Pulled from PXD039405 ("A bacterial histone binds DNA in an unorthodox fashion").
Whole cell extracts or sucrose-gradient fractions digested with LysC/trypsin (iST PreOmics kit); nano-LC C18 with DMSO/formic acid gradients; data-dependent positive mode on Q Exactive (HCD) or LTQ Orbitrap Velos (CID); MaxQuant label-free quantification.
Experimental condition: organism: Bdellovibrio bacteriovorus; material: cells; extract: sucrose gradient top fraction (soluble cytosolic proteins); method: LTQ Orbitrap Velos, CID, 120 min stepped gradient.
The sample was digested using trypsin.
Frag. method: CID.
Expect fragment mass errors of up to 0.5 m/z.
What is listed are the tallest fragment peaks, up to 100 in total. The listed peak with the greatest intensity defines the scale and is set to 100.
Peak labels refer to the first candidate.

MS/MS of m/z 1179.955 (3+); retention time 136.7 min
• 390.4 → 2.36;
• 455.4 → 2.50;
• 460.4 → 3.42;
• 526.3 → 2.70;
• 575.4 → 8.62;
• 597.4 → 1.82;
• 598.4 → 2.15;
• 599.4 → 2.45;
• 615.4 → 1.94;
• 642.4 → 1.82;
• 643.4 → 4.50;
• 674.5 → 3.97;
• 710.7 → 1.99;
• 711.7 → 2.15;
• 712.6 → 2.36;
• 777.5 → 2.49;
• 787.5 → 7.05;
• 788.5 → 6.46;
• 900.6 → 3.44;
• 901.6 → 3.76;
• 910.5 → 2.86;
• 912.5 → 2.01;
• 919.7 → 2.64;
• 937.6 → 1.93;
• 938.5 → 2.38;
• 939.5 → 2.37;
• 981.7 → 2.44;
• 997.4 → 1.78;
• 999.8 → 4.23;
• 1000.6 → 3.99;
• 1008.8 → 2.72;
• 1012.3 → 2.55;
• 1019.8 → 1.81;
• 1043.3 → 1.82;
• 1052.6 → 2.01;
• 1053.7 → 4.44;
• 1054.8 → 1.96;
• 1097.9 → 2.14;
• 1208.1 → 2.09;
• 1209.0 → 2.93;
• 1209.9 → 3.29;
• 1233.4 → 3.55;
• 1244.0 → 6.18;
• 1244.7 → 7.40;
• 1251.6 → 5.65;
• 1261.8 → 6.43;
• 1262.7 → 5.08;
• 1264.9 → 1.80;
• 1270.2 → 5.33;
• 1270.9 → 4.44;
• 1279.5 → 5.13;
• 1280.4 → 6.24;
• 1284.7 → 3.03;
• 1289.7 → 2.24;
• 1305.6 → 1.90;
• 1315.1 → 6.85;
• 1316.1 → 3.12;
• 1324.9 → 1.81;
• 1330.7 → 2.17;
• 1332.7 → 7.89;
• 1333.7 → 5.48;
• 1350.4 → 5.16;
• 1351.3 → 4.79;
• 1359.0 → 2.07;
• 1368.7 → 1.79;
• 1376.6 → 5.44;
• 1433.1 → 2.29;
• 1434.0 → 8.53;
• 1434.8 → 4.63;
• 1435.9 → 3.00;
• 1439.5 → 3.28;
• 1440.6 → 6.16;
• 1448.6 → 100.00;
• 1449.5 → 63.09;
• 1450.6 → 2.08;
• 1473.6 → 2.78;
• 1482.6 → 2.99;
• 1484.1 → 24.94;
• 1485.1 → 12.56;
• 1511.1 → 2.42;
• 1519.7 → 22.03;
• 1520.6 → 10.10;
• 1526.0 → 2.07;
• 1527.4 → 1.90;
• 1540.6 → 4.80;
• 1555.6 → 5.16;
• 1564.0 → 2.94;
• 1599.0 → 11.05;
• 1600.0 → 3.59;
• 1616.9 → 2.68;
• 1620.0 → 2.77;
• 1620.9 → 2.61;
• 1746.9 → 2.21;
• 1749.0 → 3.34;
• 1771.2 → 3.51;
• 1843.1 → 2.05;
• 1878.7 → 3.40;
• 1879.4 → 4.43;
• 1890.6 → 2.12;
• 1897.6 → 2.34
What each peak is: y5 = 460.4, y6 = 575.4, y7 = 674.5, y8 = 787.5, y9 = 900.6, y10 = 999.8, y12 = 1261.8, y13 = 1332.7, y14 = 1434.0, y15 = 1620.0, y16 = 1749.0, y26++ = 1279.5, y28++ = 1350.4, y30++ = 1448.6, y31++ = 1484.1, y32++ = 1519.7, b7 = 643.4, b10 = 910.5, b12 = 1052.6, b15 = 1251.6, y12-NH3 = 1244.7, y12 isotope = 1262.7, y13 isotope = 1333.7, y14 isotope = 1434.8, y15 isotope = 1620.9
Best hit: WGVSAAAPVAAAAAGPAAAVEEK[Carboxymethyl]TAFDVILVDAGANK (0.75)
Neutral mass: 3536.843 Da